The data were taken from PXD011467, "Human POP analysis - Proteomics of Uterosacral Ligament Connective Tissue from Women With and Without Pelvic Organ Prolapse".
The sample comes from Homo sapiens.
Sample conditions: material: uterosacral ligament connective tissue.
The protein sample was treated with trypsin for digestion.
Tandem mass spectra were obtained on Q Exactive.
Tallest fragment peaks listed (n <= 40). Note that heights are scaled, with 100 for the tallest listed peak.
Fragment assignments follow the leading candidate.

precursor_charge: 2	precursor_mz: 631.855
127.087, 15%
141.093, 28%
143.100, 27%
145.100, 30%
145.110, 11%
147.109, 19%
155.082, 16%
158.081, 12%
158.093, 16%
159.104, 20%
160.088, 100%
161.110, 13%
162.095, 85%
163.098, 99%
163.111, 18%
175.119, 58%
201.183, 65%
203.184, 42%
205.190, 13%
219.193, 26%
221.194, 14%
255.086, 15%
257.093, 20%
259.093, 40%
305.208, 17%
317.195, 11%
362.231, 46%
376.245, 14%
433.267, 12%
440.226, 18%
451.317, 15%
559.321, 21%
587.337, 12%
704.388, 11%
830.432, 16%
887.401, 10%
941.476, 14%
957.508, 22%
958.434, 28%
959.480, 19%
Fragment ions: y1-NH3 = 158.093; y1 = 175.119; y3 = 317.195; b1 = 433.267; y5 = 559.321; b4 = 704.388; y8 = 830.432
Top hit: (+304.21)-QGVDIEAAR (probable, 90%)
Mods: an iTRAQ 8-plex tag on the N-terminus; Formula: C46[13C]7H91N16[15N]O18; Intensity explained: 13%; Backbone bonds with an ion: 4 of 8; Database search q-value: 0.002; From protein: Protein phosphatase 1 regulatory subunit 12A (PPP1R12A, O14974); Protein positions: 162-170; Protein's organism: Homo sapiens; Precursor neutral mass: 1261.695 Da; Residues whose order the peaks leave open: G2-D4, I5-E6